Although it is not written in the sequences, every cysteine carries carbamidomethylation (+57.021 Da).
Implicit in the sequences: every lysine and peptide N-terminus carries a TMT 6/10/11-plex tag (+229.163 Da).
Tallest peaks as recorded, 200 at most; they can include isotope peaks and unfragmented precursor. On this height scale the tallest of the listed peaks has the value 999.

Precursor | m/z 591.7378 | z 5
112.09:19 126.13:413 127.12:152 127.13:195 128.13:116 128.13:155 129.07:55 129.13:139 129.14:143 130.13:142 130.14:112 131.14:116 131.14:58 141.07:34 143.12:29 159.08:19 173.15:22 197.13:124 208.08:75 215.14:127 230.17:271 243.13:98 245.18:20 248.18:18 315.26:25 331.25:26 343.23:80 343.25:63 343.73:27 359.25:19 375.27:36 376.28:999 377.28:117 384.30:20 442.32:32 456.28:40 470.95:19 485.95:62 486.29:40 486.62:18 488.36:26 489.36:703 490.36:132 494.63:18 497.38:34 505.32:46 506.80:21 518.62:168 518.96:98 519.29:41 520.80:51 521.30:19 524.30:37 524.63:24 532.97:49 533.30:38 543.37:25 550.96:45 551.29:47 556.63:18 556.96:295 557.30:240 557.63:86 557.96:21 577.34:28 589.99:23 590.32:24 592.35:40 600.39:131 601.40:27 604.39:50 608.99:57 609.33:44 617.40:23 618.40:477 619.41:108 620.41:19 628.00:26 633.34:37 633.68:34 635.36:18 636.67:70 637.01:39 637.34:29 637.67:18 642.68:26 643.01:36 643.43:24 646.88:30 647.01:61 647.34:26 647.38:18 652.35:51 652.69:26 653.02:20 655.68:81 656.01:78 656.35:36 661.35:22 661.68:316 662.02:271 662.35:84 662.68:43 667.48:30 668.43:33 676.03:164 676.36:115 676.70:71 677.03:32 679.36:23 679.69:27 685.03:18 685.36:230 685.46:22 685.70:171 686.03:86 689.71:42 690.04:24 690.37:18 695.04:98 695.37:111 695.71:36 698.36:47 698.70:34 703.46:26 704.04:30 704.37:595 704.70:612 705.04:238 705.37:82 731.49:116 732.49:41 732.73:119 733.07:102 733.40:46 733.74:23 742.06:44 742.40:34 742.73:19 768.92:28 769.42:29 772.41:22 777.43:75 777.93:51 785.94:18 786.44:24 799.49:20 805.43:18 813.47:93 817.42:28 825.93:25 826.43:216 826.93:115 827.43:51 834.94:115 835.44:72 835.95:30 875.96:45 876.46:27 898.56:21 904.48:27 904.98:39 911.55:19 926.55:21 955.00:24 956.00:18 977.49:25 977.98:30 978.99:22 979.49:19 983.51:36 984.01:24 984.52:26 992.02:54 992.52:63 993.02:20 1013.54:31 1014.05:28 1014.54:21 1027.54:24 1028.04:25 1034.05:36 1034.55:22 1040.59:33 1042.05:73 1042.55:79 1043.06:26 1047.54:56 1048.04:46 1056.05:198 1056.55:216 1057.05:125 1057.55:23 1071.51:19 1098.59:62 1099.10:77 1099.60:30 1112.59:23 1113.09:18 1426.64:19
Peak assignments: 376.28 y1 +K, 489.36 y2 +I, 245.18 y2(2+), 618.40 y3 +E, 731.49 y4 +L, 343.25 b1 +I, 442.32 b2 +V, 685.46 b4 +SR, 343.23 b4(2+), 911.55 b6 +PE, 456.28 b6(2+), 1040.59 b7 +E, 520.80 b7(2+), 577.34 b8(2+) +L, 777.43 b11(2+) +RED, 518.62 b11(3+), 834.94 b12(2+) +D, 556.96 b12(3+), 589.99 b13(3+) +V, 608.99 b14(3+) +G, 642.68 b15(3+) +T, 992.02 b16(2+) +G, 661.68 b16(3+), 1027.54 b17(2+) +A, 685.36 b17(3+), 1056.05 b18(2+) +G, 704.37 b18(3+), 1112.59 b19(2+) +L, 742.06 b19(3+), 359.25 y1-17, 600.39 y3-18, 668.43 b4-17, 646.88 b9-17(2+), 768.92 b11-17(2+), 825.93 b12-18(2+), 826.43 b12-17(2+), 875.96 b13-17(2+), 904.48 b14-17(2+), 955.00 b15-17(2+), 983.51 b16-17(2+), 1047.54 b18-17(2+), 315.26 a1, 129.07 internal GA, 141.07 internal GT-18, 159.08 internal GT, 215.14 internal EL-28, 243.13 internal EL, 112.09 immonium R-17, 230.17 intact tag, 126.13 tag reporter, 127.12 tag reporter, 127.13 tag reporter, 128.13 tag reporter, 128.13 tag reporter, 129.13 tag reporter, 129.14 tag reporter, 130.13 tag reporter, 130.14 tag reporter, 131.14 tag reporter, 131.14 tag reporter, 343.73 b4(2+)+i, 377.28 y1+i, 490.36 y2+i, 518.96 b11(3+)+i, 519.29 b11(3+)+2i, 521.30 b7(2+)+i, 557.30 b12(3+)+i, 557.63 b12(3+)+2i, 557.96 b12(3+)+3i, 590.32 b13(3+)+i, 601.40 y3-18+i, 609.33 b14(3+)+i, 619.41 y3+i, 620.41 y3+2i, 643.01 b15(3+)+i, 647.38 b9-17(2+)+i, 662.02 b16(3+)+i, 662.35 b16(3+)+2i, 662.68 b16(3+)+3i, 685.70 b17(3+)+i, 686.03 b17(3+)+2i, 704.70 b18(3+)+i, 705.04 b18(3+)+2i, 705.37 b18(3+)+3i, 732.49 y4+i, 742.40 b19(3+)+i, 742.73 b19(3+)+2i, 769.42 b11-17(2+)+i, 777.93 b11(2+)+i, 826.93 b12-17(2+)+i, 827.43 b12-17(2+)+2i, 835.44 b12(2+)+i, 835.95 b12(2+)+2i, 876.46 b13-17(2+)+i, 904.98 b14-17(2+)+i, 984.01 b16-17(2+)+i, 984.52 b16-17(2+)+2i, 992.52 b16(2+)+i, 993.02 b16(2+)+2i, 1028.04 b17(2+)+i, 1048.04 b18-17(2+)+i, 1056.55 b18(2+)+i, 1057.05 b18(2+)+2i, 1057.55 b18(2+)+3i, 1113.09 b19(2+)+i
First choice: IVSRPEELREDDVGTGAGLLEIK
How sure: firm
Monoisotopic mass: 2953.6490 Da; Mass error: +1.2 ppm; Explained intensity: 75%; Bond coverage: 18 of 22; Protein's organism: Homo sapiens; Neutral mass: 2953.653 Da; Order not fixed by the main ion series: S3-R4, P5-E6, R9-D11

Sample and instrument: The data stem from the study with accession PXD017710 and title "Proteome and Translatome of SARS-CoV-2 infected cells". The material is from Homo sapiens. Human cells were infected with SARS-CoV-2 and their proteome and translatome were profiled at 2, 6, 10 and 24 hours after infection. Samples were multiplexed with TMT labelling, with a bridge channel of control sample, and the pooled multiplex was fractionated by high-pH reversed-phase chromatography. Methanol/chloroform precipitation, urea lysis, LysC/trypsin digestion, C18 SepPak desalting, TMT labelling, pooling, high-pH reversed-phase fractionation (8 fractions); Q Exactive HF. Cleavage enzyme: trypsin. Run on Q Exactive HF, fragmented with HCD.